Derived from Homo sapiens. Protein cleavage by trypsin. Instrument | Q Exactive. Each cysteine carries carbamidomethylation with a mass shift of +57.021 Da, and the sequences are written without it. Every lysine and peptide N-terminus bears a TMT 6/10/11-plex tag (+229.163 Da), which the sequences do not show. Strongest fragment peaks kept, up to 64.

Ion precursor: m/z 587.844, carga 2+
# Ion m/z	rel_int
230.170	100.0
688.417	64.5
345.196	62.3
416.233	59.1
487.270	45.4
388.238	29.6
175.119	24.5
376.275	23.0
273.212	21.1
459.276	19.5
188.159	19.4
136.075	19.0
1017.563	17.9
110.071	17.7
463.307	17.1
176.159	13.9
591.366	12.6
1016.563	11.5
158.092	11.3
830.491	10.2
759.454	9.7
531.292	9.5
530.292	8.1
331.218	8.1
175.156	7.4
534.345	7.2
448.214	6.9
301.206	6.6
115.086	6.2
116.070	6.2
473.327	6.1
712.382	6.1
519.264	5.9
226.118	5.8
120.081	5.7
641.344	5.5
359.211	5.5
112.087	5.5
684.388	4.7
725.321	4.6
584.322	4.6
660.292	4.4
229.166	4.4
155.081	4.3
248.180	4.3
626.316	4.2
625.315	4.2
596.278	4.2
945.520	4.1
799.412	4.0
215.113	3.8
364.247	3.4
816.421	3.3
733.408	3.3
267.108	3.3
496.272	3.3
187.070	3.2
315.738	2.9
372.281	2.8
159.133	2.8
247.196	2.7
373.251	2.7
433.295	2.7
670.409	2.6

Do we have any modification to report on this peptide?
No, none to report.

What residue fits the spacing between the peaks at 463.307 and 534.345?
Observed 71.038, residue mass 71.037, matched to alanine (A).

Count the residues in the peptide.
Length: 8 residues.

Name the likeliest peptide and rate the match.
DAAPGASK (0.99)

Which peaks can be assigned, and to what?
230.170 intact tag, 688.417 y5, 345.196 b1, 416.233 b2, 487.270 b3, 388.238 a2, 376.275 y1, 459.276 a3, 463.307 y2, 591.366 y4, 830.491 y7, 759.454 y6, 534.345 y3, 712.382 b6, 226.118 internal APG, 641.344 b5, 684.388 a6, 584.322 b4, 155.081 internal PG, 799.412 b7, 670.409 y5-H2O